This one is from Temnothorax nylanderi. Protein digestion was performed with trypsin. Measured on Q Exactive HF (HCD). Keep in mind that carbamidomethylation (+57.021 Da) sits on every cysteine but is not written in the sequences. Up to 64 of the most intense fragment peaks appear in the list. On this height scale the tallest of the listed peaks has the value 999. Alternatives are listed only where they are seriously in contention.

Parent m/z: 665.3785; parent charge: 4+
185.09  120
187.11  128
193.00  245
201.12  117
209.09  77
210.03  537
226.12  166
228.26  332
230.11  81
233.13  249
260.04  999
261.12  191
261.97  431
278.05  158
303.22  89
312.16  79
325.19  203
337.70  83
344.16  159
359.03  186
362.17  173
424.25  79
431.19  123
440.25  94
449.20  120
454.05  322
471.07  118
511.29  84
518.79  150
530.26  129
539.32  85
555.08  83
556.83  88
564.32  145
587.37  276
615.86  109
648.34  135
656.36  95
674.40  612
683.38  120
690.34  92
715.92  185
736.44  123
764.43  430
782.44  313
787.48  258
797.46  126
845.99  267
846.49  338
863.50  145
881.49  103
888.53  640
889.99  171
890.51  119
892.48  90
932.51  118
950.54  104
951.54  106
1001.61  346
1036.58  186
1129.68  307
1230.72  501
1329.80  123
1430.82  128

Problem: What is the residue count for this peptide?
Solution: It has 24 residues.

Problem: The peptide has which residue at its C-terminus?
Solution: Arginine (R).

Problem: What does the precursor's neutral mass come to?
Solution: 2657.485 Da, from (m/z − 1.00728) × 4.

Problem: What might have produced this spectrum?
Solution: ESLKPQVVSPYTVTQLTLSGNLKR
Confidence in the match: 0.99

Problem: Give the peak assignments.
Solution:
y_2: 303.22
y_5: 587.37
y_6: 674.40
y_6++: 337.70
y_7: 787.48
y_8: 888.53
y_9: 1001.61
y_10: 1129.68
y_11: 1230.72
y_11++: 615.86
y_12: 1329.80
y_13: 1430.82
y_13++: 715.92
y_14++: 797.46
y_15++: 845.99
y_15+++: 564.32
b_6: 683.38
b_7: 782.44
b_8: 881.49
b_19++: 1036.58
y_10-NH3++: 556.83
b_3-H2O: 312.16
b_4-H2O: 440.25
b_7-H2O: 764.43
b_8-H2O: 863.50
b_9-H2O: 950.54
b_12-H2O++: 656.36
int(SP): 185.09
int(VS): 187.11
int(SL): 201.12
int(PQ): 226.12
int(TQ): 230.11
int(PY-CO): 233.13
int(PY): 261.12
int(PQV): 325.19
int(PYT-H2O): 344.16
int(PYT): 362.17
int(PQVV): 424.25
int(SPYT): 449.20
int(PQVVS): 511.29
int(PYTVTQ): 690.34
y_15++ isotope: 846.49

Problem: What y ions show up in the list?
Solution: y2, y5, y6, y7, y8, y9, y10, y11, y12, y13, y14 and y15.

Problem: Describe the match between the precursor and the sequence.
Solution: Since the calculated m/z is 665.3761, the error works out to +3.6 ppm.